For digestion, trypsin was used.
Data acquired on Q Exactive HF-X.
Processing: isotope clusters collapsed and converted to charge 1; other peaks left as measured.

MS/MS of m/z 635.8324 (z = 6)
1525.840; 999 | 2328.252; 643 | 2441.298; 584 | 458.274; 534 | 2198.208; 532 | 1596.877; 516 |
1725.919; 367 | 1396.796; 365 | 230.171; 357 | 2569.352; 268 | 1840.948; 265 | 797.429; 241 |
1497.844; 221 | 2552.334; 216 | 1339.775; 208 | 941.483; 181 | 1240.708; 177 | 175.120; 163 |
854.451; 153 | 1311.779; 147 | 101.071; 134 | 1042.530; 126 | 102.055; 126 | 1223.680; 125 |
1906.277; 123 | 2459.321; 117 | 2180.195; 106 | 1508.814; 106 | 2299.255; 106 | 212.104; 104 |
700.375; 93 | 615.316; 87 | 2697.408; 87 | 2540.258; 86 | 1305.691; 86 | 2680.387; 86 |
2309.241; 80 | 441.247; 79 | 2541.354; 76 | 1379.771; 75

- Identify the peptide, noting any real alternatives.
  SRGPPRPRPAPAVGEAEDK(tmt)ENQQATSGPNQPSVR
Confidence: near certain, 99%

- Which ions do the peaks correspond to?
  1525.840 b15, 2441.298 b21, 458.274 y4, 2198.208 b19, 1596.877 b16, 1725.919 b17, 1396.796 b14, 230.171 tag ion, 2569.352 b22, 1840.948 b18, 797.429 y7, 1497.844 a15, 2552.334 b22-NH3, 1339.775 b13, 941.483 y9, 1240.708 b12, 175.120 y1, 854.451 y8, 1311.779 a13, 101.071 imm(Q), 1042.530 y10, 102.055 imm(E), 1223.680 b12-NH3, 2180.195 b19-H2O, 1508.814 b15-NH3, 212.104 int. PN, 700.375 y6, 2697.408 b23, 2680.387 b23-NH3, 2309.241 b20-H2O, 441.247 y4-NH3, 2541.354 a22, 1379.771 b14-NH3

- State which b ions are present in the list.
  b12, b13, b14, b15, b16, b17, b18, b19, b21, b22 and b23.